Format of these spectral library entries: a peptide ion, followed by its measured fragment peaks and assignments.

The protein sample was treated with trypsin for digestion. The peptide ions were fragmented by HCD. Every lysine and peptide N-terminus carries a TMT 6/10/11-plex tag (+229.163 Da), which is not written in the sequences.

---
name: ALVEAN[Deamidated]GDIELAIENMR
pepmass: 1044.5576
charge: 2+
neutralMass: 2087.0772
masses: [112.088, 116.072, 157.135, 158.094, 175.121, 176.161, 185.130, 186.155, 188.161, 201.125, 215.141, 218.098, 229.120, 230.172, 243.136, 244.095, 273.214, 287.194, 288.085, 289.135, 301.209, 306.161, 314.174, 356.220, 357.179, 358.269, 359.124, 386.153, 386.300, 403.180, 414.296, 415.190, 420.207, 427.259, 443.287, 470.155, 485.370, 513.365, 530.214, 549.249, 583.241, 599.309, 614.413, 642.408, 662.335, 713.448, 714.364, 714.440, 731.456, 733.376, 828.475, 846.458, 975.503, 1000.525, 1088.589, 1113.608, 1242.651, 1260.638, 1358.647, 1375.664, 1446.707, 1576.758, 1888.666, 1933.550]
heights: [5, 4, 5, 8, 44, 6, 5, 4, 8, 5, 4, 4, 5, 81, 12, 5, 42, 8, 12, 6, 100, 10, 4, 4, 4, 6, 8, 4, 31, 13, 87, 4, 27, 5, 4, 4, 12, 44, 4, 7, 4, 5, 9, 47, 6, 17, 4, 5, 4, 8, 24, 17, 5, 28, 35, 4, 12, 53, 5, 10, 9, 4, 5, 5]
ann: ["R-NH3 immonium", null, "int LA-CO", "y1-NH3", "y1", null, "int LA", null, null, "int VE-CO", "int IE-CO", null, "int VE", "intact tag", "int IE", "int EN", "a1", null, "int N[Deamidated]GD", "y2-NH3", "b1", "y2", "int ELA", "int IEL", "int IEN", null, "int AN[Deamidated]GD", null, "a2", "y3-NH3", "b2", null, "y3", "int IELA", null, null, "a3", "b3", null, "y4", null, null, "a4", "b4", "y5", "b5", null, null, null, "y6", "b6", "y7", "y8", "b8", "y9", "b9", "b10", "y11", "y12-NH3", "y12", "y13", null, null, null]
Estimated probability: 0.99